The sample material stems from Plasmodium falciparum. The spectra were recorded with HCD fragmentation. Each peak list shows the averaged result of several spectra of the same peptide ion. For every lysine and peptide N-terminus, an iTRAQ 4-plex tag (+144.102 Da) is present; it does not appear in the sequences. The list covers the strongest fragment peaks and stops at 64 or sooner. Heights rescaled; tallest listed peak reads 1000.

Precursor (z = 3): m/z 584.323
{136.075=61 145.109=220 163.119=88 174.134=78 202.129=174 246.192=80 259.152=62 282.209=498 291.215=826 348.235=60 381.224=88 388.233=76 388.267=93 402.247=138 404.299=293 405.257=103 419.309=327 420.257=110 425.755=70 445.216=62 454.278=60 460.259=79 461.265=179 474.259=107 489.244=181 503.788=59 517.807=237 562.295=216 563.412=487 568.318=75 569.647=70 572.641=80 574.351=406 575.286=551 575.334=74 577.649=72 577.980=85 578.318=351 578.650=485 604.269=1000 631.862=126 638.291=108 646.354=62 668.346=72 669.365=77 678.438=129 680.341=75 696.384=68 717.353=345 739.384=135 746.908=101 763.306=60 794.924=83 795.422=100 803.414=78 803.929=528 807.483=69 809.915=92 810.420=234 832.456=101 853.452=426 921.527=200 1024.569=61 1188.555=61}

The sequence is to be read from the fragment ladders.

The precursor's neutral mass is 1749.947 Da, given m/z 584.323 and charge 3+.

Start at 19.018 (water plus a proton) and follow the y series from the C-terminus:
y1 291.215: +272.197 = K(+144.10)
y2 563.412: +272.197 = K(+144.10)
y3 678.438: +115.026 = D
y4 807.483: +129.045 = E
y5 921.527: +114.044 = N
Delta mass, final y ion to intact peptide (MH+): 829.43 = a gap, left open

Starting from a proton (1.007), the b series reads from the N-terminus:
b1 259.152: +258.145 = N with the terminal +144.10
b3 489.244: +230.092 = tentatively E + T, or M + V, order unknown
b4 604.269: +115.025 = D
b5 717.353: +113.084 = L/I
b ion 1188.555: +471.202 = a gap, left open
(MH+ - H2O) less the final b ion: 544.39 = a gap consistent with K(+144.10) + K(+144.10)

Joining the ladders at b 717.353 and y 921.527: 113.08 = L/I

Together the steps give N[gap 230.092]DLLNEDKK, with each open stretch written as its mass. L = Leu or Ile.

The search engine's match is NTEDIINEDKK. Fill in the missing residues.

230.092 = TE (calculated 230.090)
Its calculated mass is 1749.947 Da, and the precursor gives 1749.947.

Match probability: 99%
Labelled peaks: b4 604.269, y1 291.215, y2++ 282.209, y2 563.412, precursor-NH3+++ 578.650, y7++ 574.351, precursor-H2O+++ 578.318, b5 717.353, y6++ 517.807, cleaved tag 145.109, y5 921.527, b3 489.244, y5++ 461.265, y3 678.438, y8++ 631.862, y10++ 746.908, internal DK 388.233, y4 807.483, y9++ 696.384, b1 259.152, b9 1188.555